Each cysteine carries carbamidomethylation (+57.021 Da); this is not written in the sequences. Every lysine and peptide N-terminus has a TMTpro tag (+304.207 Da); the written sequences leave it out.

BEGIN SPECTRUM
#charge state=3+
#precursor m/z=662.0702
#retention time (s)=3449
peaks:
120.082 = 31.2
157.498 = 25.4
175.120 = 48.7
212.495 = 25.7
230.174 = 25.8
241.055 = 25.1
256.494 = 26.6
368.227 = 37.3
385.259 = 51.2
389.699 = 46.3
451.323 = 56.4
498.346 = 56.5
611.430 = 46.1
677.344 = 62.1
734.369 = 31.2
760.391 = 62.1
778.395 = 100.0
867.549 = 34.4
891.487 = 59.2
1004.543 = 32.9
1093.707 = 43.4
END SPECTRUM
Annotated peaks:
175.120 → y1
385.259 → y3
498.346 → y4
611.430 → y5
867.549 → y7
1093.707 → y9
677.344 → b3
778.395 → b4
891.487 → b5
368.227 → y3-NH3
760.391 → b4-H2O
Best hit: EENTIILQQLLPLR
Posterior probability: 90%
Alternative assignments: none
Molecular formula: C83[13C]7H155N21[15N]2O26
Calculated monoisotopic mass: 1983.1689 Da
Precursor error: +10.0 ppm
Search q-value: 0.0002
From protein: Neurolysin, mitochondrial (Nln, Q91YP2)
Taxon: Mus musculus

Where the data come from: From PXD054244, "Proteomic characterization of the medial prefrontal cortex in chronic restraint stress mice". This one is from Mus musculus. Recorded for this sample: material: medial prefrontal cortex. Protein cleavage by trypsin. Spectra from Orbitrap Fusion Lumos.